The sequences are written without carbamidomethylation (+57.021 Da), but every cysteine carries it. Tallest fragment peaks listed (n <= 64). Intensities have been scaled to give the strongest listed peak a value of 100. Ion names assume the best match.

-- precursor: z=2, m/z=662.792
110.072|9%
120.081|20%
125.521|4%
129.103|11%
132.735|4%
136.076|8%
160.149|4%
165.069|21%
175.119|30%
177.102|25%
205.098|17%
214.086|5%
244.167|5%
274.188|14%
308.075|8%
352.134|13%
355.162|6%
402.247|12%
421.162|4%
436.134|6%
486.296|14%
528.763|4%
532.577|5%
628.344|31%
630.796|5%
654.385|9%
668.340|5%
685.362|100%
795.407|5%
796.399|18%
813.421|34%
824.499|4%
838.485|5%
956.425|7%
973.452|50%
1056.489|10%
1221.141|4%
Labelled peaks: 175.12 y1 | 274.19 y2 | 402.25 y3 | 628.34 y5 | 685.36 y6 | 813.42 y7 | 973.45 y8 | 205.10 b2 | 352.13 b3 | 668.34 y6-NH3 | 795.41 y7-H2O | 796.40 y7-NH3 | 956.43 y8-NH3 | 1056.49 y9-CH4SO | 177.10 a2 | 630.80 p-CH4SO^2 | 308.08 int M[Oxidation]C | 355.16 int PEQ | 436.13 int M[Oxidation]CQ | 120.08 immonium F
Sequences that fit:
1. GFM[Oxidation]CQGPEQVR (confidence 99%)
Formula: C54H85N17O18S2
Bond coverage: 8 of 10
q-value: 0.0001
Protein: Leucine-rich repeat transmembrane protein FLRT2 (FLRT2, O43155)
Position in protein: 336-346
Species: Homo sapiens
Residues the ladder does not order: G1-F2, P7-E8

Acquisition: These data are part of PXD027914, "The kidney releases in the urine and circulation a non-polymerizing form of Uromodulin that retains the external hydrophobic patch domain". This one is from Homo sapiens. Recorded for this sample: material: urine; method: Orbitrap Exploris 480, FAIMS 3 compensation voltages, 180 min gradient. Peptides were generated by digestion with trypsin. The data were collected using HCD fragmentation.